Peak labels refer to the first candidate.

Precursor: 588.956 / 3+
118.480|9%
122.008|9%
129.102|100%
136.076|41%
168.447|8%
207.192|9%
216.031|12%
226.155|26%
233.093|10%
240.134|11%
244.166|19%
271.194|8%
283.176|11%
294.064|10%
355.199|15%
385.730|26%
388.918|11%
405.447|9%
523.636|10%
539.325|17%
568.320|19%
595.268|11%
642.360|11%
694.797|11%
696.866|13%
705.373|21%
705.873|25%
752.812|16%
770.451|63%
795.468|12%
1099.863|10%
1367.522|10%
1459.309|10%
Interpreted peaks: nothing assigned
Possible peptides: not identified
Neutral mass: 1763.846 Da

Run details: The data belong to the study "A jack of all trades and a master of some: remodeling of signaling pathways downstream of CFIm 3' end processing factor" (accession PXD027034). The sample under study is from Homo sapiens. Sample details: material: cultured cells (cell line). Acquired on Q Exactive HF.